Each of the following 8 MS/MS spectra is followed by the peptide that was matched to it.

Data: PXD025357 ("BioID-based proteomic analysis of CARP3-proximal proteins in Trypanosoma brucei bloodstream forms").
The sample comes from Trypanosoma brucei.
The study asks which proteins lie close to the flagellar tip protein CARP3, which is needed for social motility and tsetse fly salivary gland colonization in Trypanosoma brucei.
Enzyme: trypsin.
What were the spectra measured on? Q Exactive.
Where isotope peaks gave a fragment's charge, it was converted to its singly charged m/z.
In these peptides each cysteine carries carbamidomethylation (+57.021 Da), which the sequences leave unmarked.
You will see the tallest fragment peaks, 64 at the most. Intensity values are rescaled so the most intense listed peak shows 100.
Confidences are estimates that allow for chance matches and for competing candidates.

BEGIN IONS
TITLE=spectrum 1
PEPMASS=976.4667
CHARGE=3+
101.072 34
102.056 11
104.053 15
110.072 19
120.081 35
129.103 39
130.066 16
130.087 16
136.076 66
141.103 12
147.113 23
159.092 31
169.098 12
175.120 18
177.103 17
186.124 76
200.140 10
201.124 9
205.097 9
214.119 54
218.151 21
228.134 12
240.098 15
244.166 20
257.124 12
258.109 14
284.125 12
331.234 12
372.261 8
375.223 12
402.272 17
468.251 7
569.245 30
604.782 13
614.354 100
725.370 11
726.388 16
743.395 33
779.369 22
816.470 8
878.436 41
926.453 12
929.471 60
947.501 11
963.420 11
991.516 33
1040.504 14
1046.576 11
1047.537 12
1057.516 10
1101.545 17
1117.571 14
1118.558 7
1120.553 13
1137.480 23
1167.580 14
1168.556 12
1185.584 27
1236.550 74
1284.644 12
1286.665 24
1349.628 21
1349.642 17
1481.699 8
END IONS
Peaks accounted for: imm(Q) 101.07, imm(E) 102.06, imm(M) 104.05, imm(H) 110.07, y1-H2O 129.10, y1-NH3 130.09, imm(Y) 136.08, y1 147.11, imm(W) 159.09, y2-H2O 200.14, y2-NH3 201.12, y2 218.15, internal VQ 228.13, internal QQ 257.12, internal PDA 284.13, y3 331.23, y4 402.27, b11^2+ 569.25, y6 614.35, y7 743.40, y8 929.47, y9-NH3 1040.50, y9 1057.52, b11 1137.48, y10-H2O 1167.58, y10-NH3 1168.56, y10 1185.58, b12 1236.55, y11 1284.64, b13 1349.63
Candidate: SSPLHGNAEEDVIMYVQQWEPDALAK - secure
Molecular formula: C129H195N33O43S
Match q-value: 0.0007
From protein: Phosphatidylinositol 4-phosphate 5-kinase (Tb07.21H15.560, Q57XR1)
Neutral mass: 2926.378 Da
Stretches of unproven order: S1-D11, M14-Y15, P21-D22

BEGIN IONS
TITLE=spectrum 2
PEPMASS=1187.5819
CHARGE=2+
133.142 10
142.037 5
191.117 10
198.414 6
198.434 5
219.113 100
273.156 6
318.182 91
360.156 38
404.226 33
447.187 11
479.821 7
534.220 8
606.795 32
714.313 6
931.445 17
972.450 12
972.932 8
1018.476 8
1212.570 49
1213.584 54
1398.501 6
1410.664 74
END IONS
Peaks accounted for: a2 191.12, b2 219.11, b3 318.18, internal PFD 360.16, y4 404.23, internal PFDS 447.19, internal PFDSS 534.22, y12^2+ 606.80, y9 931.45, y19^2+ 972.45, y10 1018.48, y12 1212.57, y14 1410.66
Candidate: AFVLPFDSSPTPPSPSDLDSAAR - probable
Molecular formula: C106H160N26O36
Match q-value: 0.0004
From protein: Uncharacterized protein (Tb11.01.2460, Q383L0)
Neutral mass: 2373.149 Da
Stretches of unproven order: A1-F2, P5-S9, P10-T11, P15-D19, S20-R23

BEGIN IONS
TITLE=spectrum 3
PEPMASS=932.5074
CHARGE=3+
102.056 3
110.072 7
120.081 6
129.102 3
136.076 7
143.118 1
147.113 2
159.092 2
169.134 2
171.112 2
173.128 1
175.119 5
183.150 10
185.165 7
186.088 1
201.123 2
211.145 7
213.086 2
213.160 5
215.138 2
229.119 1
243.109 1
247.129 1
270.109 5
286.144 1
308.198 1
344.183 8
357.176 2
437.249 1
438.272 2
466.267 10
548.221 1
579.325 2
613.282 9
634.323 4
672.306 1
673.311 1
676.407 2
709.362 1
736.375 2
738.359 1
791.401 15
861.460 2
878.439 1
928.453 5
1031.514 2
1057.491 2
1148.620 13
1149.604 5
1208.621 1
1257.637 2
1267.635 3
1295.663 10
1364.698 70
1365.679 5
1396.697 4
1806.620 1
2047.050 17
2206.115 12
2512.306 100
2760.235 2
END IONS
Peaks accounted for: imm(E) 102.06, imm(H) 110.07, imm(Y) 136.08, a2 143.12, b2 171.11, internal SL-CO 173.13, y1 175.12, internal IP-CO 183.15, internal SL 201.12, internal IP 211.15, internal PD 213.09, internal LT 215.14, internal IPP 308.20, internal LTE 344.18, internal PPSLA 466.27, y4 579.33, y10^2+ 634.32, y12-H2O^2+ 738.36, y6 791.40, y7 928.45, y8 1057.49, y10 1267.64, y11 1364.70, y17 2047.05, y22 2512.31
Candidate: LGIPPSLAPLLTEEPPIEHPDYLQR - probable
Molecular formula: C129H203N31O38
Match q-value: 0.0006
From protein: Flagellar Member 5 (Tb09.211.4280, Q38D82)
Neutral mass: 2794.500 Da
Stretches of unproven order: L1-G2, P4-A8, P9-E14, P16-I17, P20-D21, Y22-Q24

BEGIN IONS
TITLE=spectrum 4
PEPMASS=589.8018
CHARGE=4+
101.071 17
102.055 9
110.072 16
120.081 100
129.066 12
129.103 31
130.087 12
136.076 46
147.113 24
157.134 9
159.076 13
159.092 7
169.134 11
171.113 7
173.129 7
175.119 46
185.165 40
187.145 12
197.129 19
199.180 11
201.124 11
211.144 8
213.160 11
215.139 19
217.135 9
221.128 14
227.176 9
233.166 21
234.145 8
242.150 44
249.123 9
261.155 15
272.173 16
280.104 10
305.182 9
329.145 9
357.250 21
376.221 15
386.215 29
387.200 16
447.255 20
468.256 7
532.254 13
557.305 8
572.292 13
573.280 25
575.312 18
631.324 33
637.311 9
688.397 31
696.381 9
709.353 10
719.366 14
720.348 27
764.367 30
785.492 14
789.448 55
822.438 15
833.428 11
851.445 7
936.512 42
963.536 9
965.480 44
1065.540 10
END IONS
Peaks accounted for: imm(Q) 101.07, imm(H) 110.07, imm(F) 120.08, y1 175.12, y4-NH3^2+ 221.13, y2 272.17, b4-CH4SO 468.26, b4 532.25, b5 631.32, y6 696.38, y9 963.54
Candidate: RM[Oxidation]IDVPFAQGDFPVATHVSPR - probable
Molecular formula: C105H162N30O30S
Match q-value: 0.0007
From protein: Clathrin heavy chain (Tb10.70.0830, Q38B01)
Neutral mass: 2355.178 Da
Stretches of unproven order: R1-D4, P6-F12, P13-A15, T16-S19

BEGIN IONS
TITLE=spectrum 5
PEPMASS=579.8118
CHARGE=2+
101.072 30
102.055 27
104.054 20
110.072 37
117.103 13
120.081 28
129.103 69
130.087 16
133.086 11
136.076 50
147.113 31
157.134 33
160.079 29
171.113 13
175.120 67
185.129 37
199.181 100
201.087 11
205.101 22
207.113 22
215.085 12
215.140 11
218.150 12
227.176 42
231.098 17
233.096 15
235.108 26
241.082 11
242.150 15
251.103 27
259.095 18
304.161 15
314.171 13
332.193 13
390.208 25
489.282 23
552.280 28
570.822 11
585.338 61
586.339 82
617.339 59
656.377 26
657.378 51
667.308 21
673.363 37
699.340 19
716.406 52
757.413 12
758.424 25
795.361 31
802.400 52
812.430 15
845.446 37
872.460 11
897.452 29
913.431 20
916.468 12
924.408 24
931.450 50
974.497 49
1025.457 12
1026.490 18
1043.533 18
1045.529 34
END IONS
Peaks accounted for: imm(Q) 101.07, imm(E) 102.06, a2 157.13, y1 175.12, b2 185.13, b3 314.17, y3 390.21, y4 489.28, y5 617.34, y6 716.41, y7 845.45, y8 974.50, y9 1045.53
Candidate: LAEEVQVSQR - secure
Molecular formula: C48H83N15O18
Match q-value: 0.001
From protein: Uncharacterized protein (Tb10.70.4780, Q38BV9)
Neutral mass: 1157.609 Da
Stretches of unproven order: S8-Q9

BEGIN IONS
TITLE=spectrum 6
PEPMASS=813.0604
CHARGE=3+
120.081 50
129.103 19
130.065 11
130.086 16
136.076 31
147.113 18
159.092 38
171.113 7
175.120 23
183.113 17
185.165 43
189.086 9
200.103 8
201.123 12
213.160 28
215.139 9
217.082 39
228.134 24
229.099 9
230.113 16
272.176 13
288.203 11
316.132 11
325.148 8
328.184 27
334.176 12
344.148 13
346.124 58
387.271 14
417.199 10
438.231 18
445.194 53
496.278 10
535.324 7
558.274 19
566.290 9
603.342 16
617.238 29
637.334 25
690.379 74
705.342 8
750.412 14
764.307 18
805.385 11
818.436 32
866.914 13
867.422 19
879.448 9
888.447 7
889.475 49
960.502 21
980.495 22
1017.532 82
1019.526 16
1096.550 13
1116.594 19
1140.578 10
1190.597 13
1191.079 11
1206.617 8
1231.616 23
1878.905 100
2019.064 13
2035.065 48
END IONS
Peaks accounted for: imm(F) 120.08, imm(W) 159.09, y1 175.12, internal VI-CO 185.17, a2 189.09, internal AQ 200.10, internal VI 213.16, b2 217.08, internal VGA 228.13, internal PM 229.10, y2 288.20, internal PMS 316.13, internal DVL 328.18, b3 346.12, y3 387.27, a4 417.20, b4 445.19, b5 558.27, y5 603.34, internal PMSWD 617.24, y6 690.38, b6 705.34, y7 818.44, y16^2+ 866.91, y16^2+ iso1 867.42, y8 889.48, y9 960.50, y10 1017.53, y11 1116.59, y12 1231.62
Candidate: TDEVIFPMSWDVGAAQSTDVLR - secure
Molecular formula: C107H165N27O36S
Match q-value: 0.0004
From protein: Ubiquitin carboxyl-terminal hydrolase, putative (Tb11.01.4060, Q382V7)
Neutral mass: 2436.159 Da
Stretches of unproven order: T1-D2, P7-W10, T18-D19

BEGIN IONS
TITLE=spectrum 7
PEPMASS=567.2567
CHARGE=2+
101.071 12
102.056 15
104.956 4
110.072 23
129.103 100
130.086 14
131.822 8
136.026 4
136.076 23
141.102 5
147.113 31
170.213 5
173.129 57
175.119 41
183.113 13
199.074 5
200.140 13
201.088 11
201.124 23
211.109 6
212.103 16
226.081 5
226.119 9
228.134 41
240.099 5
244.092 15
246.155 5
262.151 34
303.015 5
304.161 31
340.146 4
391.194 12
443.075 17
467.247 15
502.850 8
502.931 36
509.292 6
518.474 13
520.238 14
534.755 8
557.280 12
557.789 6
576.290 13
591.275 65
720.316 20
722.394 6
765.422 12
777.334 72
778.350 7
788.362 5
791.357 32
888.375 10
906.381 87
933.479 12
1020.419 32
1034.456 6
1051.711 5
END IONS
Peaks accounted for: imm(E) 102.06, y1 175.12, a2 200.14, internal EA 201.09, b2-NH3 211.11, internal NE-H2O 226.08, b2 228.13, internal NE 244.09, y2 262.15, y3 391.19, y4 520.24, y5 591.28, y6 720.32, y7 777.33, y8-H2O 888.38, y8 906.38, y9 1020.42
Candidate: INEGEAEESR - secure
Molecular formula: C44H72N14O21
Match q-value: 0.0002
From protein: RRM domain-containing protein (Tb04.2H8.1150, Q583W2)
Neutral mass: 1132.499 Da
Stretches of unproven order: none

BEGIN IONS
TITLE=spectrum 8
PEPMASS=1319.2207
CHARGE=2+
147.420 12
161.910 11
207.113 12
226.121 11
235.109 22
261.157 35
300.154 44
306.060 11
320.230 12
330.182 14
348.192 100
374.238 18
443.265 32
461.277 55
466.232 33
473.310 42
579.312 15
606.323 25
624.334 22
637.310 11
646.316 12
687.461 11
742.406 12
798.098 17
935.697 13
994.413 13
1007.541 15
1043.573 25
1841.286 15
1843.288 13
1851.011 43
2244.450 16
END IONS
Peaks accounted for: a2 207.11, b2 235.11, y2 261.16, b3-H2O 330.18, b3 348.19, y3 374.24, b4-H2O 443.27, b4 461.28, y4 473.31, b5-H2O 606.32, b5 624.33, y18^2+ 1007.54, y9 1043.57, y17 1851.01
Candidate: SFLLYYPVNEGVLVNNQTIVINK - probable
Molecular formula: C123H193N29O35
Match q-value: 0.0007
From protein: Uncharacterized protein (Tb08.4A8.650, Q57UV8)
Neutral mass: 2636.427 Da
Stretches of unproven order: S1-F2, P7-V14, N15-I19, N22-K23